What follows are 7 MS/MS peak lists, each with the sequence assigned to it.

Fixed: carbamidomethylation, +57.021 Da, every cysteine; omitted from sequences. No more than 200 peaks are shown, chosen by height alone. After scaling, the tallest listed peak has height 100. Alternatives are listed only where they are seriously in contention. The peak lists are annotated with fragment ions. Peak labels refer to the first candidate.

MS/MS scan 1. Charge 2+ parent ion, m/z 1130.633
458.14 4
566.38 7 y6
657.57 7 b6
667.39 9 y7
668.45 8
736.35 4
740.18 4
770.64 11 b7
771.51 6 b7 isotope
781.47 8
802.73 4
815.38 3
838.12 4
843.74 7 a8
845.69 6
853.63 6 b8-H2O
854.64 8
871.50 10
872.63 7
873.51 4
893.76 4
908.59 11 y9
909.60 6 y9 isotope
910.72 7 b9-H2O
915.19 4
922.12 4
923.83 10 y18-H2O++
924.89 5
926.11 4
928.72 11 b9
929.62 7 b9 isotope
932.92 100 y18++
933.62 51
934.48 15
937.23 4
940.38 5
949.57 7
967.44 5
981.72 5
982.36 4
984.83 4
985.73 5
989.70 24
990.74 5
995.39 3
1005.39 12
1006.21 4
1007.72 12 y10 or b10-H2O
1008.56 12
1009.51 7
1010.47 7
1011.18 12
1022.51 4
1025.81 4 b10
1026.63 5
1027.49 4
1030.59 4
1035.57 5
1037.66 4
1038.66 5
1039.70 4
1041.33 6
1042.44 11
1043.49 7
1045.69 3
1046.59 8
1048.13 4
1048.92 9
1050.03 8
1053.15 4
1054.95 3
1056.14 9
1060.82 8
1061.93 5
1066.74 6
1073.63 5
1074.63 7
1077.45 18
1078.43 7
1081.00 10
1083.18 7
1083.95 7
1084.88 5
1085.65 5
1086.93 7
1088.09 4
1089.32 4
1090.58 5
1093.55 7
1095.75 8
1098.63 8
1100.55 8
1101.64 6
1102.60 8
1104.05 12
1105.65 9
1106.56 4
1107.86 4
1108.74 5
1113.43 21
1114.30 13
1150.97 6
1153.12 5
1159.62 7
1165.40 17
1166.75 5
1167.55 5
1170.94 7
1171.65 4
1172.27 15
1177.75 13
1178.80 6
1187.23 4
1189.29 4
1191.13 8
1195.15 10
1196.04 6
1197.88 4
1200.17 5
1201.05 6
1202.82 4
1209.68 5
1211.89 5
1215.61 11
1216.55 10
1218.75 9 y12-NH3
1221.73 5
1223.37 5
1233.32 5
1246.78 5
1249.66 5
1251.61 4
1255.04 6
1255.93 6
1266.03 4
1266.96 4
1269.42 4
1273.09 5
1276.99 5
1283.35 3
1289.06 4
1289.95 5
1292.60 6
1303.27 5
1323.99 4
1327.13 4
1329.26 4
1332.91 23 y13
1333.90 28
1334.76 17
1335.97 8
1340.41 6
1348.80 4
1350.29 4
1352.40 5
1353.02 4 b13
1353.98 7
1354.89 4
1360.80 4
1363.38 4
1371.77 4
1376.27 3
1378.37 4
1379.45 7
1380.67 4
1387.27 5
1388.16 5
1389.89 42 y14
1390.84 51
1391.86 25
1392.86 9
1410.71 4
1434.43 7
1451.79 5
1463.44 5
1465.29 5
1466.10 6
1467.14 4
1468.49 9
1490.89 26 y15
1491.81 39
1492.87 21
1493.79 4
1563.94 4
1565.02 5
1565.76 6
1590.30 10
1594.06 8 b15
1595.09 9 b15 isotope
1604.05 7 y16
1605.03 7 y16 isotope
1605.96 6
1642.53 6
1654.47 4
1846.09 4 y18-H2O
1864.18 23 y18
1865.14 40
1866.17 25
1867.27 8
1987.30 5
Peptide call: GLLLPYLTGPEVVQITSGFAGK 90%
Protein match: Protein kinase domain-containing protein (CHLRE_04g231418v5, A8JIB5) | Taxon: Chlamydomonas reinhardtii | Precursor neutral mass: 2259.251 Da

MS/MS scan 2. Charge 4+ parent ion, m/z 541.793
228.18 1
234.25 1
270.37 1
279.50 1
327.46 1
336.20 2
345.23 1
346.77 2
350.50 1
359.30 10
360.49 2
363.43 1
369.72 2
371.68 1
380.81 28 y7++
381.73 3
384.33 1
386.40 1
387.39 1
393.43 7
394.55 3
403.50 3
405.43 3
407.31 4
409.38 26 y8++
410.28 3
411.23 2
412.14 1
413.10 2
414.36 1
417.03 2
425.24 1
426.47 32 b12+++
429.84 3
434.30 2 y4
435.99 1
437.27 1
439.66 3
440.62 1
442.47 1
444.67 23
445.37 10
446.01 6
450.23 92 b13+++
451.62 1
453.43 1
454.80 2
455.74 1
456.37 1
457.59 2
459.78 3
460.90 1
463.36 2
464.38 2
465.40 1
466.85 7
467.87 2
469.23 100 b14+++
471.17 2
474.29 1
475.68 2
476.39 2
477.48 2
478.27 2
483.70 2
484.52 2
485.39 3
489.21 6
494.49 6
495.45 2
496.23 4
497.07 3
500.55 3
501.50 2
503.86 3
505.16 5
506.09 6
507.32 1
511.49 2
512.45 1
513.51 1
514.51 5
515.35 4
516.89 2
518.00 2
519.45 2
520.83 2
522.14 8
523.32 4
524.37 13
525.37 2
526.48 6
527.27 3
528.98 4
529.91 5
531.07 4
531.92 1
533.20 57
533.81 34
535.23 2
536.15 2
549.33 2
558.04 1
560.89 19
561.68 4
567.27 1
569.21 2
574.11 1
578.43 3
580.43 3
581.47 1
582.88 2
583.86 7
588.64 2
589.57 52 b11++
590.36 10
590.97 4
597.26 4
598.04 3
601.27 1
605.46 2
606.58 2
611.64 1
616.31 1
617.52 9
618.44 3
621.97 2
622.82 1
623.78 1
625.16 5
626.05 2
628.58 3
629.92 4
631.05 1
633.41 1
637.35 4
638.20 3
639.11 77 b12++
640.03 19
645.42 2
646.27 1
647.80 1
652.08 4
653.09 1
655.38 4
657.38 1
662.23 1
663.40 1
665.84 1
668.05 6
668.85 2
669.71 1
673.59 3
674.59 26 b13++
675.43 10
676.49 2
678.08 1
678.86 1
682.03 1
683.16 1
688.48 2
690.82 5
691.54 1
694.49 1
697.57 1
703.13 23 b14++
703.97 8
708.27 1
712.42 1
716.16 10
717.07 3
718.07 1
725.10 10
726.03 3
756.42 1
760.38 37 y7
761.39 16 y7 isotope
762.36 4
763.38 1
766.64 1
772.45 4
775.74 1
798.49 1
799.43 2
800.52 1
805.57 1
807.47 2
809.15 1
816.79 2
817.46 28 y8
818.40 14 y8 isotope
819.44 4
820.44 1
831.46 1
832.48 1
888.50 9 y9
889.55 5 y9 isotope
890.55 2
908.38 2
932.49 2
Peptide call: RHTPGFIVTPAVAGPNDTVSK 99%
Protein match: Inosine-5'-monophosphate dehydrogenase (CHLRE_14g614300v5, A8JAP7) | Taxon: Chlamydomonas reinhardtii | Precursor neutral mass: 2163.143 Da

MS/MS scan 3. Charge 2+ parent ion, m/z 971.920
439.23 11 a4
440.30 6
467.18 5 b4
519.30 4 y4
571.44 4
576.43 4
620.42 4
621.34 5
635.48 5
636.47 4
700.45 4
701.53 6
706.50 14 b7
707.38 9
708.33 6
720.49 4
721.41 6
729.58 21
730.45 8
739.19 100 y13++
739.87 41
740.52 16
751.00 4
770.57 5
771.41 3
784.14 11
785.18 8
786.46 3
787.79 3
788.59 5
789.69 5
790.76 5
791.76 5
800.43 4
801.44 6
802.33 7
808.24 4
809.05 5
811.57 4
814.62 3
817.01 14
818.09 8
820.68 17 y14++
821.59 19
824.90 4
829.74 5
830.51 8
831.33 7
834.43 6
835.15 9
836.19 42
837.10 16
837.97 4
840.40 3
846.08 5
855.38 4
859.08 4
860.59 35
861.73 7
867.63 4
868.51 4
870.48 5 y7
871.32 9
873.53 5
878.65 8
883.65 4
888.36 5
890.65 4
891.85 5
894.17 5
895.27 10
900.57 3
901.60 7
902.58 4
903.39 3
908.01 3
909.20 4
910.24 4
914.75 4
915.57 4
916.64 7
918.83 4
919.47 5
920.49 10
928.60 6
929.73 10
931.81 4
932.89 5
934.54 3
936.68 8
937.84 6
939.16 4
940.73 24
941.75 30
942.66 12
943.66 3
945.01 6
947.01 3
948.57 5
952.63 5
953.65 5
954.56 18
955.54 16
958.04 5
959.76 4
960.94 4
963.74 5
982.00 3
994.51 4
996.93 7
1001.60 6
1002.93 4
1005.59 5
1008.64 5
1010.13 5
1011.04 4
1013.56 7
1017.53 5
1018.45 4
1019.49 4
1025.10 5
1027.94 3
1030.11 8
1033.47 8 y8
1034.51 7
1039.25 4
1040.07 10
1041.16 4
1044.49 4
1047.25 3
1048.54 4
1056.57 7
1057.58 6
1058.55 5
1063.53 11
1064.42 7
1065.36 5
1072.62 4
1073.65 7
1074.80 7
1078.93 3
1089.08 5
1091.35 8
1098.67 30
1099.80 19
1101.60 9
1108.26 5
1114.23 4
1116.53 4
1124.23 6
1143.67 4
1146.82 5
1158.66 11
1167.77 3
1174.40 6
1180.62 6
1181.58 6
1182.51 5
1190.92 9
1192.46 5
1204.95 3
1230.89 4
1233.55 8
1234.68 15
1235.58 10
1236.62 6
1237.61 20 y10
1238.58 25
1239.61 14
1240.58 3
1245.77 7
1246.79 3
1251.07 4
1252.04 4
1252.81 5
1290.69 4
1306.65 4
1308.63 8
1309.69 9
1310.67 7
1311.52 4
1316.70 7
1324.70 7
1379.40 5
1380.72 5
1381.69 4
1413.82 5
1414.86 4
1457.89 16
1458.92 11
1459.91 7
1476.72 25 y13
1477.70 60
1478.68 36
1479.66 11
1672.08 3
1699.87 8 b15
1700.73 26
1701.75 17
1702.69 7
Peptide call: VGFYPAAGM[Oxidation]YSYTCDPK 98%
Protein match: Nucleotide-diphospho-sugar transferase domain-containing protein (CHLRE_07g347750v5, A0A2K3DL22) | Taxon: Chlamydomonas reinhardtii | Precursor neutral mass: 1941.825 Da

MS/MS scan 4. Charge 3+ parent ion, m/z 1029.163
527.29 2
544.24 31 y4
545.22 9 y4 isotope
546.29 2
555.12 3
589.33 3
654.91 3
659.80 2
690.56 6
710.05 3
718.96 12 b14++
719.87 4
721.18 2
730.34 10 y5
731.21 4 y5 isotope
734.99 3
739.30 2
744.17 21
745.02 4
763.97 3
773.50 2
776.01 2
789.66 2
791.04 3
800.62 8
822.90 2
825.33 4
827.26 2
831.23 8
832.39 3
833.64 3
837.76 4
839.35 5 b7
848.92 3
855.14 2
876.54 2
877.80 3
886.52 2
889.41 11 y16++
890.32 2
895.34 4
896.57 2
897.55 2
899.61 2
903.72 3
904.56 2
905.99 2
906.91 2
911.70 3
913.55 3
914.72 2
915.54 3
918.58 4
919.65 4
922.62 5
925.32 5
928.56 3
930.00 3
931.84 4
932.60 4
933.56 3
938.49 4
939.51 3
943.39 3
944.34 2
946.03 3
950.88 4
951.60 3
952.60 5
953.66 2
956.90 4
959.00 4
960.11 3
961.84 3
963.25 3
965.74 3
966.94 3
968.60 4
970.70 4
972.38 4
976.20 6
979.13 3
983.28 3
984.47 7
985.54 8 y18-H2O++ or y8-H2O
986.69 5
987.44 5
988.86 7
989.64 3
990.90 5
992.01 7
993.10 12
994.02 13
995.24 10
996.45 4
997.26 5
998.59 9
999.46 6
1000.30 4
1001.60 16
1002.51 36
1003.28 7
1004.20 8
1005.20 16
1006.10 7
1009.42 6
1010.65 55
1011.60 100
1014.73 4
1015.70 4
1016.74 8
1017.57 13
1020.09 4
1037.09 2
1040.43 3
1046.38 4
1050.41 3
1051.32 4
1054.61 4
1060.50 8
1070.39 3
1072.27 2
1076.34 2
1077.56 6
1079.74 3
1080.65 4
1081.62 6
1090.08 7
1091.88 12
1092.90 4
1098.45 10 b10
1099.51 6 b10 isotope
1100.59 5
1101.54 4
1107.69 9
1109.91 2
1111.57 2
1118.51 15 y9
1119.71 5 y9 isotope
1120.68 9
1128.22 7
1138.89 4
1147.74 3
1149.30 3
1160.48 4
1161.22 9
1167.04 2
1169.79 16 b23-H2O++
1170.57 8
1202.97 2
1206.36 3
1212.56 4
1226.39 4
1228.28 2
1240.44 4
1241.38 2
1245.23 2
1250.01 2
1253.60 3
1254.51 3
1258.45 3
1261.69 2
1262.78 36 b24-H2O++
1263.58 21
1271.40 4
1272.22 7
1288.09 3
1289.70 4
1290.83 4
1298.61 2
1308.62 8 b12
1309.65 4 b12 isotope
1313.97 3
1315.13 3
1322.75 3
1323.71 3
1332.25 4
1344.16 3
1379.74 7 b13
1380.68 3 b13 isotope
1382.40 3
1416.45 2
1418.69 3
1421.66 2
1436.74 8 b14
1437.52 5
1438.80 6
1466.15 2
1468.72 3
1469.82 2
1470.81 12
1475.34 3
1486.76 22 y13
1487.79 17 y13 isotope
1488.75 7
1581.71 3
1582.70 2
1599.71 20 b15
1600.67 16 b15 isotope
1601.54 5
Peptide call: CPGFLTYGTTPIAGYPTGIDATTWPNWK 90%
Protein match: Vegetative cell wall protein gp1 (GP1, Q9FPQ6) | Taxon: Chlamydomonas reinhardtii | Precursor neutral mass: 3084.467 Da

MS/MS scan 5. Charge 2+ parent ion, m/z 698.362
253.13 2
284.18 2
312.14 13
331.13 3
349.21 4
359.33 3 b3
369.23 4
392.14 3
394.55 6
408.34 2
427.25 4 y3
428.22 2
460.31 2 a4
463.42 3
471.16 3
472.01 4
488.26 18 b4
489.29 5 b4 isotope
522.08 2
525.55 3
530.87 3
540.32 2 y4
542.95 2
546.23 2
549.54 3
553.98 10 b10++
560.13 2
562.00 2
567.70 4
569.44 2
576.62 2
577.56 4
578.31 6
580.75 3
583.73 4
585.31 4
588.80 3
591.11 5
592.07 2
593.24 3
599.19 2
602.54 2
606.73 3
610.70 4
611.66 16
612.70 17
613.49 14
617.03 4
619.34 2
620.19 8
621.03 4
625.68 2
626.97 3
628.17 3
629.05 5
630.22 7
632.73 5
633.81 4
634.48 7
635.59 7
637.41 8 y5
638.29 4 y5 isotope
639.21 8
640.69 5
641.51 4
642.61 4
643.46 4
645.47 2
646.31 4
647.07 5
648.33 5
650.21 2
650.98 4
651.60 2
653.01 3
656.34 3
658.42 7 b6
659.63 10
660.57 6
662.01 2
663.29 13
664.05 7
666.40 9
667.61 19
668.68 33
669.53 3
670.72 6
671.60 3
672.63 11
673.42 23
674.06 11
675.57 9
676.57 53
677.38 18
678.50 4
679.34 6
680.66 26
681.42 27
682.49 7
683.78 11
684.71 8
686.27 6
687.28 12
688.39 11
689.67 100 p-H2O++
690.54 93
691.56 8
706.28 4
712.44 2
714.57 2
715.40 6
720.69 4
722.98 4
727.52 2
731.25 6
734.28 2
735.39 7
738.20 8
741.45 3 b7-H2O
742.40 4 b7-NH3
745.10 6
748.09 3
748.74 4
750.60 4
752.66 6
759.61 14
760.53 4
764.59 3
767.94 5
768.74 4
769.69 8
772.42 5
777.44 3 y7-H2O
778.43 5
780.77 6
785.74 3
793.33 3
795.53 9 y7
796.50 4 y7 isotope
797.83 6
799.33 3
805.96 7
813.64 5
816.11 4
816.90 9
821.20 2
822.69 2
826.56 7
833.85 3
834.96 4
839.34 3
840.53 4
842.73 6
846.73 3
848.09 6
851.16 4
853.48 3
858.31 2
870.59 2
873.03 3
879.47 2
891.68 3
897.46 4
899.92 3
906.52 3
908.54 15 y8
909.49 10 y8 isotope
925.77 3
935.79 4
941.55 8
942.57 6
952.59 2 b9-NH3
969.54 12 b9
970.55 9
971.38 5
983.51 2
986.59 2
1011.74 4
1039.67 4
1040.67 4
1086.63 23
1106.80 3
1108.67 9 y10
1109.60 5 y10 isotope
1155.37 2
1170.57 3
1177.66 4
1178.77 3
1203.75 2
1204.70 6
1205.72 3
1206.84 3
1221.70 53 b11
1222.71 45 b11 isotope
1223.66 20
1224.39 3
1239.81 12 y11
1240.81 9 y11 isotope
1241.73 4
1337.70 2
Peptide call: RMAEIGTPIHDR 99%
Protein match: Uncharacterized protein (CHLRE_12g546600v5, A8IYA1) | Taxon: Chlamydomonas reinhardtii | Precursor neutral mass: 1394.709 Da

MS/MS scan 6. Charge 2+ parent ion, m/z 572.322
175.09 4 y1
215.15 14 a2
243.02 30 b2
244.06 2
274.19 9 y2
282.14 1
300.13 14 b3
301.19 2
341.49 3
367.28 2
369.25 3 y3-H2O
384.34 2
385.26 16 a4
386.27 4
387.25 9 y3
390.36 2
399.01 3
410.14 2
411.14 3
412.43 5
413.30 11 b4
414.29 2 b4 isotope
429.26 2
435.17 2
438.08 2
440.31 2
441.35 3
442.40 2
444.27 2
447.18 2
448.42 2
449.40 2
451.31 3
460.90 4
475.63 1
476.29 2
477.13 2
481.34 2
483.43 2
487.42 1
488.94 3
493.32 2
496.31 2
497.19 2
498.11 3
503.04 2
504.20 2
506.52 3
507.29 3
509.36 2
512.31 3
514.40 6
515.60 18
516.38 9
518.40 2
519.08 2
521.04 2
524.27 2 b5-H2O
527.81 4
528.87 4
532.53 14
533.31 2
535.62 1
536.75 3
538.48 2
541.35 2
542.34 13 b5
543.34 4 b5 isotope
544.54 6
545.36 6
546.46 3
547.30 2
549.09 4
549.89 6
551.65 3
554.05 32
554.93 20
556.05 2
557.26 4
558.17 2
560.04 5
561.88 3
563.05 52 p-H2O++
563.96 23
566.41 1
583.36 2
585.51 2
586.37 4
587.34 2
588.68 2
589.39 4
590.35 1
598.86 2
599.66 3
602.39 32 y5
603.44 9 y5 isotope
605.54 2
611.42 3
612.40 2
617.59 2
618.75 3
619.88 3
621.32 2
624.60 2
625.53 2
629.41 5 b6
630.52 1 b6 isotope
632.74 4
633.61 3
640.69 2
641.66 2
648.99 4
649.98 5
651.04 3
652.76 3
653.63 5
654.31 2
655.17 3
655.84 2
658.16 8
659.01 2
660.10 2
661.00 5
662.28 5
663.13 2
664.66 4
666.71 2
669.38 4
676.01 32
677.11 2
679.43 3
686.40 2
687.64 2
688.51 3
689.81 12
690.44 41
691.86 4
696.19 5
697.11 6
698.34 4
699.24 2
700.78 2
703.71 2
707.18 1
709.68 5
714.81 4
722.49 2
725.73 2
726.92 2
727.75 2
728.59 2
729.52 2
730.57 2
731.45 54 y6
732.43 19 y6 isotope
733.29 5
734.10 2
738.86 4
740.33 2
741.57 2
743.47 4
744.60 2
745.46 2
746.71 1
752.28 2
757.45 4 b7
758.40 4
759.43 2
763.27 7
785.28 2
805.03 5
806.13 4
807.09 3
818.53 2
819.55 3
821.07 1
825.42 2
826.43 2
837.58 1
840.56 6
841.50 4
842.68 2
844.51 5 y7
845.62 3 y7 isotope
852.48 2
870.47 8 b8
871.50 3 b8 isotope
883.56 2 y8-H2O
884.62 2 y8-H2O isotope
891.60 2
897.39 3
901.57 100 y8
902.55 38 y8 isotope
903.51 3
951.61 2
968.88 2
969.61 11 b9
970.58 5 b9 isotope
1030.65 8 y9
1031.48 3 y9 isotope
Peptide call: IEGLESQLVR 99%
Protein match: Uncharacterized protein (CHLRE_06g289950v5, A0A2K3DQ74) | Taxon: Chlamydomonas reinhardtii | Precursor neutral mass: 1142.629 Da

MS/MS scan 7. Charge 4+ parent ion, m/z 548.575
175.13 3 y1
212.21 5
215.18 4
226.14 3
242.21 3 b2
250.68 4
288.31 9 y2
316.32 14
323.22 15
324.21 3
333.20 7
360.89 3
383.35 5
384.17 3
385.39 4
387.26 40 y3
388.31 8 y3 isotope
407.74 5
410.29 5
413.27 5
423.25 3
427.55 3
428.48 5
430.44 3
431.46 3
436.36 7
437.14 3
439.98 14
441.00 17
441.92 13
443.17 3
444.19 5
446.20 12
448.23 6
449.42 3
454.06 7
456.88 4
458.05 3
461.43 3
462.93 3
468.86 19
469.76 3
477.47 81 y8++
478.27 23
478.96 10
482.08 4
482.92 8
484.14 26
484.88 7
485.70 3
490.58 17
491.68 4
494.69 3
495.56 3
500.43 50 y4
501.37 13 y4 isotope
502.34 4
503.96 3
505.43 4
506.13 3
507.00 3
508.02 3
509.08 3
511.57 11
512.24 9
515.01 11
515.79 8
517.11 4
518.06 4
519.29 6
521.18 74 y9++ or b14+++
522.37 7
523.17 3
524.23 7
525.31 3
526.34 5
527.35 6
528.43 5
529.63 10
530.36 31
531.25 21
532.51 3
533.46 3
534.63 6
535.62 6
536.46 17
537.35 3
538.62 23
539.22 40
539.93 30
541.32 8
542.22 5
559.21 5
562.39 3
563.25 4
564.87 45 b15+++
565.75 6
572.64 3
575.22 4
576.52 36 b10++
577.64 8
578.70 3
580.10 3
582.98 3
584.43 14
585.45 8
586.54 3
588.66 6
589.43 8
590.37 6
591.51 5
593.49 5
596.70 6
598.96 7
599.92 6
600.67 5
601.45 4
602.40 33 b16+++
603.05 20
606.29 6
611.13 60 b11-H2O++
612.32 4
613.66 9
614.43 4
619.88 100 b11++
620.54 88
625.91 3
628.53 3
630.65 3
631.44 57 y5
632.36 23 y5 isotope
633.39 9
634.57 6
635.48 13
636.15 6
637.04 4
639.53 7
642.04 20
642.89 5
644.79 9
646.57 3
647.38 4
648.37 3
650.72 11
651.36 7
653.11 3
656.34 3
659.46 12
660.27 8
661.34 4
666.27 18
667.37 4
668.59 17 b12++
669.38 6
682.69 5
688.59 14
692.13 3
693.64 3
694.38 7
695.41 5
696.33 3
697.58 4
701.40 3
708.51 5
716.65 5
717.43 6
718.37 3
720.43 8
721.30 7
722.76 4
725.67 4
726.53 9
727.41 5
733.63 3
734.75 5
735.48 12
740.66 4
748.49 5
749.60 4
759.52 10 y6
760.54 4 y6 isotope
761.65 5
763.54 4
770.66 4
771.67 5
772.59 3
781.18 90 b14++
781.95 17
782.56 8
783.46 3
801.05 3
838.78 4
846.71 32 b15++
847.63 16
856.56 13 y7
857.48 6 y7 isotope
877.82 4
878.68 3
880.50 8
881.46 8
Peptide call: KIPVPVRDFVSPPQMIVIR 99%
Protein match: Elongation factor Tu, chloroplastic (CHLRE_02g098450v5, A8I232) | Taxon: Chlamydomonas reinhardtii | Precursor neutral mass: 2190.271 Da

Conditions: Sample from Chlamydomonas reinhardtii. The proteins were cleaved with trypsin. The fragment scans are low resolution (about ±0.5 m/z).